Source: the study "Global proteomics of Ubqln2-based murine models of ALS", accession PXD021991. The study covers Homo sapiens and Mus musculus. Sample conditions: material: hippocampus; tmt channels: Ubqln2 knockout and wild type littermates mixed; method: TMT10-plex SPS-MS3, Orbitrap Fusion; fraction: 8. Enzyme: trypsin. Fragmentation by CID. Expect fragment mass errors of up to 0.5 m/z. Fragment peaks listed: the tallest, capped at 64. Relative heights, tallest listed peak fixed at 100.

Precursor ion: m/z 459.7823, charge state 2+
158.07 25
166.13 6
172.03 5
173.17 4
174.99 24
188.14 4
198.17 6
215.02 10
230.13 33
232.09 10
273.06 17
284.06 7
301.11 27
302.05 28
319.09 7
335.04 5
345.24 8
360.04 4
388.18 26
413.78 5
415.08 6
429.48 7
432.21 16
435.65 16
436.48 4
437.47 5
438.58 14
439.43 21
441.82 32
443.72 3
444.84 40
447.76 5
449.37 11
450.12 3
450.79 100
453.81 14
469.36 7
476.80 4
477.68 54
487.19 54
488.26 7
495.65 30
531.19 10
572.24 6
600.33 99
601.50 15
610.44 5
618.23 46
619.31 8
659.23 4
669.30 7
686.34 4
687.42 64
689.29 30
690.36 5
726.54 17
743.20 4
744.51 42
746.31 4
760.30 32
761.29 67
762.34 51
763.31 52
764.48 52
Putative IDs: {"(tmt)-ASVLSGR": 0.99}
PTMs: a TMT 6/10/11-plex tag on the N-terminus
Formula: C36[13C]4H72N11[15N]O12
Calculated monoisotopic mass: 917.5497 Da
Error: +0.4 ppm
Share of listed intensity explained: 49%
Bond coverage: 6 of 6
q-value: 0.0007
Matched peaks: [(450.79, "precursor-H2O^2"), (600.33, "b4"), (687.42, "b5"), (487.19, "b3"), (618.23, "y6"), (744.51, "b6"), (302.05, "y3-NH3"), (301.11, "b1"), (388.18, "b2"), (158.07, "y1-NH3"), (174.99, "y1"), (273.06, "a1"), (432.21, "y4"), (601.50, "b4 isotope"), (531.19, "y5"), (215.02, "y2-NH3"), (232.09, "y2"), (619.31, "y6 isotope"), (319.09, "y3"), (669.30, "b5-H2O"), (469.36, "b3-H2O"), (488.26, "b3 isotope"), (415.08, "y4-NH3"), (360.04, "a2")]